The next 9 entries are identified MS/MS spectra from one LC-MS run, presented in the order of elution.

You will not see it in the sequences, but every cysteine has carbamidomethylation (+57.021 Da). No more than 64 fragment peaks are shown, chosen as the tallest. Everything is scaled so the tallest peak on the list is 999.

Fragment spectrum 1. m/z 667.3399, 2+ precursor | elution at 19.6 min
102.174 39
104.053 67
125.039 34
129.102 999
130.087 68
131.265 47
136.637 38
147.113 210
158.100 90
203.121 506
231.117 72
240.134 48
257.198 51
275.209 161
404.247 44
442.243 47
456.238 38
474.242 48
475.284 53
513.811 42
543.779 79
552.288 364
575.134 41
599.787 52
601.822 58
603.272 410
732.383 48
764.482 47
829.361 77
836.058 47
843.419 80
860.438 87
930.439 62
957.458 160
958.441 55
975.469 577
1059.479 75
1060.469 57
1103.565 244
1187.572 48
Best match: MVKDQQEAEKK, 99%
Measured neutral mass: 1332.665 Da
Fragment annotation:
102.174 39 ?
104.053 67 imm. M
125.039 34 ?
129.102 999 y1-18
130.087 68 y1-17
131.265 47 ?
136.637 38 ?
147.113 210 y1
158.100 90 ?
203.121 506 a2
231.117 72 b2
240.134 48 ?
257.198 51 y2-18
275.209 161 y2
404.247 44 y3
442.243 47 ?
456.238 38 ?
474.242 48 b4
475.284 53 y4
513.811 42 ?
543.779 79 y9-17^2
552.288 364 y9^2
575.134 41 ?
599.787 52 ?
601.822 58 y10^2
603.272 410 ?
732.383 48 y6
764.482 47 ?
829.361 77 ?
836.058 47 ?
843.419 80 y7-17
860.438 87 y7
930.439 62 b8
957.458 160 y8-18
958.441 55 y8-17
975.469 577 y8
1059.479 75 b9
1060.469 57 ?
1103.565 244 y9
1187.572 48 b10

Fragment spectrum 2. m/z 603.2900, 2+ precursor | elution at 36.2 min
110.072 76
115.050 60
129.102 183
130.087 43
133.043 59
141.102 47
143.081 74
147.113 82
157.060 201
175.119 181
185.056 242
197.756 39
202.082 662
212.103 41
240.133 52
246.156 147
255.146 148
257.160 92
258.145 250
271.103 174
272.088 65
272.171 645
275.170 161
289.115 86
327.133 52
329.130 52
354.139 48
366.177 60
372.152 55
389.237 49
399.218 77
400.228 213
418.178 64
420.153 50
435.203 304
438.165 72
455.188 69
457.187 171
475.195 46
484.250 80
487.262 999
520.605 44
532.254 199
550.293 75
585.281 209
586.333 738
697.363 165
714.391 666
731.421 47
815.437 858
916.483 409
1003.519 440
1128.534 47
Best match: SNSTTQVSQPR selected as M+1, 90%
Measured neutral mass: 1204.565 Da (M+1 peak)
Fragment annotation:
110.072 76 ?
115.050 60 ?
129.102 183 ?
130.087 43 ?
133.043 59 ?
141.102 47 ?
143.081 74 ?
147.113 82 ?
157.060 201 ?
175.119 181 y1
185.056 242 b2-17
197.756 39 ?
202.082 662 b2
212.103 41 ?
240.133 52 ?
246.156 147 ?
255.146 148 y2-17
257.160 92 ?
258.145 250 ?
271.103 174 b3-18
272.088 65 b3-17
272.171 645 y2
275.170 161 ?
289.115 86 b3
327.133 52 ?
329.130 52 ?
354.139 48 ?
366.177 60 ?
372.152 55 b4-18
389.237 49 ?
399.218 77 y7-18^2
400.228 213 y3
418.178 64 ?
420.153 50 ?
435.203 304 ?
438.165 72 ?
455.188 69 ?
457.187 171 ?
475.195 46 ?
484.250 80 ?
487.262 999 y4
520.605 44 ?
532.254 199 ?
550.293 75 ?
585.281 209 ?
586.333 738 y5
697.363 165 y6-17
714.391 666 y6
731.421 47 ?
815.437 858 y7
916.483 409 y8
1003.519 440 y9
1128.534 47 ?

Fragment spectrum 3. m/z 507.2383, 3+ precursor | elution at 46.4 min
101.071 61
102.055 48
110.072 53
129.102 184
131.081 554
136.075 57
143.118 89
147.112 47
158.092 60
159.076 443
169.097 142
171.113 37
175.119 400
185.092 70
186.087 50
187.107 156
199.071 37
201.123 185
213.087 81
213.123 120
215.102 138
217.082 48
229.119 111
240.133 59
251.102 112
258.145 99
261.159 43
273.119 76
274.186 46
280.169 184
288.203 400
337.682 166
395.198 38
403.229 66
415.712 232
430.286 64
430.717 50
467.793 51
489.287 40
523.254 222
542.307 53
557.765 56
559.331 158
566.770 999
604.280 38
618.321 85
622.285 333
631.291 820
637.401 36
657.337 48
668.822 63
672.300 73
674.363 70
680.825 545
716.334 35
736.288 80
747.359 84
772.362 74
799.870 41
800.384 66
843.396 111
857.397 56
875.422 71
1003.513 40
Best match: SAVESGQADDERVR selected as M+1, 90%
Measured neutral mass: 1518.693 Da (M+1 peak)
Fragment annotation:
101.071 61 imm. Q
102.055 48 imm. E
110.072 53 ?
129.102 184 ?
131.081 554 a2
136.075 57 ?
143.118 89 int AV-28
147.112 47 ?
158.092 60 y1-17
159.076 443 b2
169.097 142 ?
171.113 37 int AV
175.119 400 y1
185.092 70 ?
186.087 50 int GQ
187.107 156 ?
199.071 37 int ES-18
201.123 185 int VE-28
213.087 81 ?
213.123 120 ?
215.102 138 ?
217.082 48 int ES
229.119 111 int VE
240.133 59 b3-18
251.102 112 ?
258.145 99 b3
261.159 43 ?
273.119 76 int SGQ
274.186 46 y2
280.169 184 y4^2
288.203 400 ?
337.682 166 y5^2
395.198 38 y6^2
403.229 66 ?
415.712 232 ?
430.286 64 y3
430.717 50 y7^2
467.793 51 ?
489.287 40 ?
523.254 222 y9^2
542.307 53 y4-17
557.765 56 y10-18^2
559.331 158 y4
566.770 999 y10^2
604.280 38 ?
618.321 85 ?
622.285 333 y11-18^2
631.291 820 y11^2
637.401 36 ?
657.337 48 y5-17
668.822 63 ?
672.300 73 ?
674.363 70 y5
680.825 545 y12^2
716.334 35 ?
736.288 80 ?
747.359 84 ?
772.362 74 y6-17
799.870 41 ?
800.384 66 ?
843.396 111 y7-17
857.397 56 ?
875.422 71 ?
1003.513 40 ?

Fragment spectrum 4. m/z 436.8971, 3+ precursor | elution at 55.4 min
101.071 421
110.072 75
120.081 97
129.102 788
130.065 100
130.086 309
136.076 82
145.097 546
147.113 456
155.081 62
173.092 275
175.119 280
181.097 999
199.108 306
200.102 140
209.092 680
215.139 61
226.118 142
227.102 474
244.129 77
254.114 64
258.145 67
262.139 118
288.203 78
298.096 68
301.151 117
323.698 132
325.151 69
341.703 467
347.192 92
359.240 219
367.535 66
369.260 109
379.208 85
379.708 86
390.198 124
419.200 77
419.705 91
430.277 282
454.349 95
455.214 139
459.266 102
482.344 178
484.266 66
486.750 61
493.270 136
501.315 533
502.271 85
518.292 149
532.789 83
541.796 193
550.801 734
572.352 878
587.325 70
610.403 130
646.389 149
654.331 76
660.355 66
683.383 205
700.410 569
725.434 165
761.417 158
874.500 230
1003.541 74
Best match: [Gln->pyro-Glu]-QPPEIDKKNEK, 99%
Measured neutral mass: 1307.669 Da
Fragment annotation:
101.071 421 imm. Q
110.072 75 ?
120.081 97 ?
129.102 788 y1-18
130.065 100 ?
130.086 309 y1-17
136.076 82 ?
145.097 546 ?
147.113 456 y1
155.081 62 ?
173.092 275 ?
175.119 280 ?
181.097 999 a2
199.108 306 ?
200.102 140 ?
209.092 680 b2
215.139 61 ?
226.118 142 ?
227.102 474 ?
244.129 77 ?
254.114 64 ?
258.145 67 y2-18
262.139 118 ?
288.203 78 ?
298.096 68 ?
301.151 117 ?
323.698 132 y5^2
325.151 69 ?
341.703 467 ?
347.192 92 ?
359.240 219 ?
367.535 66 y9^3
369.260 109 ?
379.208 85 ?
379.708 86 ?
390.198 124 y3
419.200 77 ?
419.705 91 ?
430.277 282 ?
454.349 95 ?
455.214 139 int PEID
459.266 102 ?
482.344 178 ?
484.266 66 ?
486.750 61 ?
493.270 136 y8-18^2
501.315 533 ?
502.271 85 y8^2
518.292 149 y4
532.789 83 ?
541.796 193 y9-18^2
550.801 734 y9^2
572.352 878 ?
587.325 70 ?
610.403 130 ?
646.389 149 y5
654.331 76 ?
660.355 66 ?
683.383 205 ?
700.410 569 ?
725.434 165 ?
761.417 158 y6
874.500 230 y7
1003.541 74 y8

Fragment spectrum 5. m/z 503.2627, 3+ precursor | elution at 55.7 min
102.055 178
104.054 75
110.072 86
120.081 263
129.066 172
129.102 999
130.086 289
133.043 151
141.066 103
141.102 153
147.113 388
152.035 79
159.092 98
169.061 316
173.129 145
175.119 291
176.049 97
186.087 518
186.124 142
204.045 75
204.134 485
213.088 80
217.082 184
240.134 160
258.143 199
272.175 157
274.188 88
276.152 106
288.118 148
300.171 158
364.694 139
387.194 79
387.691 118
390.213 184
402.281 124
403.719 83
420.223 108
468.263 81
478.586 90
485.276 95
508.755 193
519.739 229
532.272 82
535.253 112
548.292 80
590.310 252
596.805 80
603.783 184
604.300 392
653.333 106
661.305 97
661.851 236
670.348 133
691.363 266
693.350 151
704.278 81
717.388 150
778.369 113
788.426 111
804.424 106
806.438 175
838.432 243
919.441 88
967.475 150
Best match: GQLNKEFTGKEEK, 99%
Measured neutral mass: 1506.766 Da
Fragment annotation:
102.055 178 imm. E
104.054 75 ?
110.072 86 ?
120.081 263 imm. F
129.066 172 ?
129.102 999 y1-18
130.086 289 y1-17
133.043 151 ?
141.066 103 ?
141.102 153 ?
147.113 388 y1
152.035 79 ?
159.092 98 ?
169.061 316 b2-17
173.129 145 ?
175.119 291 ?
176.049 97 ?
186.087 518 b2
186.124 142 ?
204.045 75 ?
204.134 485 ?
213.088 80 ?
217.082 184 ?
240.134 160 ?
258.143 199 y2-18
272.175 157 ?
274.188 88 ?
276.152 106 y2
288.118 148 ?
300.171 158 ?
364.694 139 ?
387.194 79 ?
387.691 118 ?
390.213 184 ?
402.281 124 ?
403.719 83 ?
420.223 108 ?
468.263 81 ?
478.586 90 ?
485.276 95 int LNKE
508.755 193 ?
519.739 229 ?
532.272 82 ?
535.253 112 ?
548.292 80 y9^2
590.310 252 y5
596.805 80 ?
603.783 184 ?
604.300 392 ?
653.333 106 b6-17
661.305 97 ?
661.851 236 y11^2
670.348 133 b6
691.363 266 y6
693.350 151 ?
704.278 81 ?
717.388 150 ?
778.369 113 ?
788.426 111 ?
804.424 106 ?
806.438 175 ?
838.432 243 y7
919.441 88 ?
967.475 150 y8

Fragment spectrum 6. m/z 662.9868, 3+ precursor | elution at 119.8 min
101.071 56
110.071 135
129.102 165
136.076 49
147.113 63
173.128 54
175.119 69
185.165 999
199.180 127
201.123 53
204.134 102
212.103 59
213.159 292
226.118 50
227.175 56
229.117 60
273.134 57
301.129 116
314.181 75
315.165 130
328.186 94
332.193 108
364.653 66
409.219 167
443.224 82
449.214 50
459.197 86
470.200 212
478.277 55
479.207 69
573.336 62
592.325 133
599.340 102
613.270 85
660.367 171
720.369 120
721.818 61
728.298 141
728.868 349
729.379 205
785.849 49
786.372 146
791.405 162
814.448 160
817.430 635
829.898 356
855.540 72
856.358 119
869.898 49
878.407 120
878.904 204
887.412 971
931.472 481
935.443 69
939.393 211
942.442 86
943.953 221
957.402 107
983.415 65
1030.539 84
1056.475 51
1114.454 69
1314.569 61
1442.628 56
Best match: VLDSDGSDRLHMSLQQGK selected as M+1, 90%
Measured neutral mass: 1985.939 Da (M+1 peak)
Fragment annotation:
101.071 56 imm. Q
110.071 135 imm. H
129.102 165 y1-18
136.076 49 ?
147.113 63 y1
173.128 54 int SL-28
175.119 69 ?
185.165 999 a2
199.180 127 ?
201.123 53 int SL
204.134 102 y2
212.103 59 ?
213.159 292 b2
226.118 50 ?
227.175 56 ?
229.117 60 int LD
273.134 57 ?
301.129 116 ?
314.181 75 y3-18
315.165 130 y3-17
328.186 94 b3
332.193 108 y3
364.653 66 ?
409.219 167 ?
443.224 82 y4-17
449.214 50 ?
459.197 86 ?
470.200 212 ?
478.277 55 ?
479.207 69 ?
573.336 62 y5
592.325 133 ?
599.340 102 ?
613.270 85 ?
660.367 171 y6
720.369 120 ?
721.818 61 ?
728.298 141 ?
728.868 349 y13^2
729.379 205 ?
785.849 49 ?
786.372 146 ?
791.405 162 y7
814.448 160 ?
817.430 635 ?
829.898 356 y15^2
855.540 72 ?
856.358 119 ?
869.898 49 ?
878.407 120 y16-18^2
878.904 204 y16-17^2
887.412 971 y16^2
931.472 481 ?
935.443 69 y17-17^2
939.393 211 ?
942.442 86 ?
943.953 221 y17^2
957.402 107 ?
983.415 65 ?
1030.539 84 ?
1056.475 51 ?
1114.454 69 ?
1314.569 61 ?
1442.628 56 ?

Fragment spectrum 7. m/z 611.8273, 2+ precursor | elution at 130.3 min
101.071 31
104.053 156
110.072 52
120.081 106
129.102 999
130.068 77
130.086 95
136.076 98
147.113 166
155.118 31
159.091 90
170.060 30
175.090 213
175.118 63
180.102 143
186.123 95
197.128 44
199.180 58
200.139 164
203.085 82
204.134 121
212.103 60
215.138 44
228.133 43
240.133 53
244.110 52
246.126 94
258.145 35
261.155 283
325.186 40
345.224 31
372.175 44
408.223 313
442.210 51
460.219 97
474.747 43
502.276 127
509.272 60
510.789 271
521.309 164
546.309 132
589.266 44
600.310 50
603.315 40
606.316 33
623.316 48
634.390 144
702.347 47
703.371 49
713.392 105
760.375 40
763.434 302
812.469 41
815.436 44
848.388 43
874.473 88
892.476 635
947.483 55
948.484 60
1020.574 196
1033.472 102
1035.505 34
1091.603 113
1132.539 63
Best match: MAKEELLFGGK, 99%
Measured neutral mass: 1221.640 Da
Fragment annotation:
101.071 31 ?
104.053 156 imm. M
110.072 52 ?
120.081 106 imm. F
129.102 999 y1-18
130.068 77 ?
130.086 95 y1-17
136.076 98 ?
147.113 166 y1
155.118 31 ?
159.091 90 ?
170.060 30 ?
175.090 213 a2
175.118 63 ?
180.102 143 ?
186.123 95 y2-18
197.128 44 ?
199.180 58 ?
200.139 164 int AK
203.085 82 b2
204.134 121 y2
212.103 60 ?
215.138 44 ?
228.133 43 ?
240.133 53 int KE-18
244.110 52 ?
246.126 94 ?
258.145 35 int KE
261.155 283 y3
325.186 40 ?
345.224 31 ?
372.175 44 int EEL
408.223 313 y4
442.210 51 b4-18
460.219 97 b4
474.747 43 ?
502.276 127 y9-17^2
509.272 60 ?
510.789 271 y9^2
521.309 164 y5
546.309 132 y10^2
589.266 44 b5
600.310 50 ?
603.315 40 parent-17^2
606.316 33 ?
623.316 48 ?
634.390 144 y6
702.347 47 b6
703.371 49 ?
713.392 105 ?
760.375 40 ?
763.434 302 y7
812.469 41 ?
815.436 44 b7
848.388 43 ?
874.473 88 y8-18
892.476 635 y8
947.483 55 ?
948.484 60 ?
1020.574 196 y9
1033.472 102 ?
1035.505 34 ?
1091.603 113 y10
1132.539 63 ?

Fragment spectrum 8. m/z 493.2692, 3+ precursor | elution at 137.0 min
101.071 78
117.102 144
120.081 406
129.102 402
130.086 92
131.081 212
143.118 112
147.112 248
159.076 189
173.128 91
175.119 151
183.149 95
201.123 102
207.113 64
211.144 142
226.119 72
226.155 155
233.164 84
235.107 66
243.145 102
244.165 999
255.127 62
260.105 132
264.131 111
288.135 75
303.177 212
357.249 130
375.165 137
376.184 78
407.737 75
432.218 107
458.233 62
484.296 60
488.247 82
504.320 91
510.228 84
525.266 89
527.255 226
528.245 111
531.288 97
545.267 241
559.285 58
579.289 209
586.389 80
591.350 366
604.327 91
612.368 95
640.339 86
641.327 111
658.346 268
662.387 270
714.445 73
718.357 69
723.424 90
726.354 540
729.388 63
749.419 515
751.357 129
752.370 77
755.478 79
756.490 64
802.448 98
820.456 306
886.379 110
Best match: NKQSSLASASFLPK, 99%
Measured neutral mass: 1476.786 Da
Fragment annotation:
101.071 78 imm. Q
117.102 144 ?
120.081 406 imm. F
129.102 402 y1-18
130.086 92 y1-17
131.081 212 int AS-28
143.118 112 ?
147.112 248 y1
159.076 189 int AS
173.128 91 int SL-28
175.119 151 ?
183.149 95 int LP-28
201.123 102 int SL
207.113 64 int SF-28
211.144 142 int LP
226.119 72 b2-17
226.155 155 y2-18
233.164 84 ?
235.107 66 int SF
243.145 102 b2
244.165 999 y2
255.127 62 ?
260.105 132 ?
264.131 111 b5-18^2
288.135 75 ?
303.177 212 ?
357.249 130 y3
375.165 137 ?
376.184 78 ?
407.737 75 ?
432.218 107 ?
458.233 62 b4
484.296 60 ?
488.247 82 ?
504.320 91 y4
510.228 84 ?
525.266 89 ?
527.255 226 b5-18
528.245 111 b5-17
531.288 97 ?
545.267 241 b5
559.285 58 ?
579.289 209 ?
586.389 80 ?
591.350 366 y5
604.327 91 ?
612.368 95 ?
640.339 86 b6-18
641.327 111 b6-17
658.346 268 b6
662.387 270 y6
714.445 73 ?
718.357 69 ?
723.424 90 ?
726.354 540 ?
729.388 63 b7
749.419 515 y7
751.357 129 ?
752.370 77 ?
755.478 79 ?
756.490 64 ?
802.448 98 y8-18
820.456 306 y8
886.379 110 ?

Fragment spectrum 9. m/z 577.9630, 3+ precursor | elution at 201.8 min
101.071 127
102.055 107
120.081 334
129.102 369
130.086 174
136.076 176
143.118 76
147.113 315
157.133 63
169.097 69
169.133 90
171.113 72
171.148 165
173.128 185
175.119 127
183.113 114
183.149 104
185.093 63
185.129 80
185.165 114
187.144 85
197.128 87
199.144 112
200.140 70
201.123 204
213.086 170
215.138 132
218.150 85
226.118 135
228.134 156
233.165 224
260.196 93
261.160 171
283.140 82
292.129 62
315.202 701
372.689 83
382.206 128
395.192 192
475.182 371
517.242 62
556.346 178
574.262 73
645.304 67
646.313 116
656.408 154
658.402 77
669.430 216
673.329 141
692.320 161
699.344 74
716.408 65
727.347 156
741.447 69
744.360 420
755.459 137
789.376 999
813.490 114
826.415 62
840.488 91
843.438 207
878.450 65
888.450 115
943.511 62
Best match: VGPQYQAVVPDFDPAK selected as M+1, 90%
Measured neutral mass: 1730.867 Da (M+1 peak)
Fragment annotation:
101.071 127 imm. Q
102.055 107 ?
120.081 334 imm. F
129.102 369 a2
130.086 174 y1-17
136.076 176 imm. Y
143.118 76 int AV-28
147.113 315 y1
157.133 63 ?
169.097 69 int PA
169.133 90 int VP-28
171.113 72 int AV
171.148 165 int VV-28
173.128 185 ?
175.119 127 ?
183.113 114 ?
183.149 104 ?
185.093 63 int PD-28
185.129 80 ?
185.165 114 ?
187.144 85 ?
197.128 87 int VP
199.144 112 int VV
200.140 70 y2-18
201.123 204 y2-17
213.086 170 int PD
215.138 132 ?
218.150 85 y2
226.118 135 int PQ
228.134 156 ?
233.165 224 ?
260.196 93 ?
261.160 171 ?
283.140 82 int GPQ
292.129 62 int QY
315.202 701 y3
372.689 83 ?
382.206 128 b4
395.192 192 y7^2
475.182 371 int PDFD
517.242 62 int PQYQ
556.346 178 ?
574.262 73 ?
645.304 67 ?
646.313 116 ?
656.408 154 ?
658.402 77 ?
669.430 216 ?
673.329 141 b6
692.320 161 y6
699.344 74 ?
716.408 65 ?
727.347 156 b7-17
741.447 69 ?
744.360 420 b7
755.459 137 ?
789.376 999 y7
813.490 114 ?
826.415 62 b8-17
840.488 91 ?
843.438 207 b8
878.450 65 ?
888.450 115 y8
943.511 62 ?

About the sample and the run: Sample organism: Homo sapiens. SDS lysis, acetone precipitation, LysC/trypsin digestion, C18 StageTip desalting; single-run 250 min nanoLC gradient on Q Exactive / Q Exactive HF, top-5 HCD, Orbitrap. Recorded for this sample: material: cell line; strain: PEO4. The protease here was trypsin. The technique used to fragment the peptides was HCD.